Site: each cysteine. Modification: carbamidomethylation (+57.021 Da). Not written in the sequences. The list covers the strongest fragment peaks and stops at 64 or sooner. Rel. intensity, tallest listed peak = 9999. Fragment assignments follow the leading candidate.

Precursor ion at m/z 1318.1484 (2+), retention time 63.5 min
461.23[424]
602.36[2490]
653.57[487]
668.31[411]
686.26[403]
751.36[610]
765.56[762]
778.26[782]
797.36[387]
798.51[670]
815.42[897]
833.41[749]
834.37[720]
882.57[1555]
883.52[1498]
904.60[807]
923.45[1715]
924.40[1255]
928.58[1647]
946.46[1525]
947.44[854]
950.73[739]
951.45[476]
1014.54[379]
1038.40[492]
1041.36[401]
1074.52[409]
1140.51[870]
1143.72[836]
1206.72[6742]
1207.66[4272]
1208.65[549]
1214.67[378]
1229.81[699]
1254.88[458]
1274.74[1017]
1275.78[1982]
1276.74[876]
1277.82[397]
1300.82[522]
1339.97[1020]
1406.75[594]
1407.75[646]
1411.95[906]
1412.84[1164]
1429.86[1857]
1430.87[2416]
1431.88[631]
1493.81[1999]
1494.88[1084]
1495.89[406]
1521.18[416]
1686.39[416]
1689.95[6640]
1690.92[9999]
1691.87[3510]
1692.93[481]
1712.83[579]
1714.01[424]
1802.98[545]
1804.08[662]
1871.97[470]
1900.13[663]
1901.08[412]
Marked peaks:
y6: 602.36
y7 +Y: 765.56
y9 +GT: 923.45
y10 +D: 1038.40
y12 +PA: 1206.72
y14 +SL: 1406.75
y15 +S: 1493.81
y17 +PV: 1689.95
y18 +L: 1802.98
b8: 833.41
b9 +L: 946.46
b12 +PVS: 1229.81
b14 +SL: 1429.86
b17 +PAD: 1712.83
b8-H2O: 815.42
b9-H2O: 928.58
b14-H2O: 1411.95
y9 isotope: 924.40
b9 isotope: 947.44
y12 isotope: 1207.66
y14 isotope: 1407.75
y15 isotope: 1494.88
b17 isotope: 1714.01
y18 isotope: 1804.08
Assignment: M[Oxidation]ITGEGDLLPVSSLPADGTYPAGTTR (probable, 90%)
PTMs: oxidation on M1
Monoisotopic mass: 2634.2847 Da
Precursor error: -0.9 ppm
Share of listed intensity explained: 49%
Precursor neutral mass: 2634.282 Da
Residues whose order the peaks leave open: M1-L8, P10-V11, S13-L14, P15-A16, G18-T19, P21-R26

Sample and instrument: Species of origin: Cutibacterium granulosum DSM 20700. Cleaved with trypsin. Fragmentation by CID; spectra measured on Orbitrap Fusion Lumos. Fragment m/z values are accurate only to about 0.5.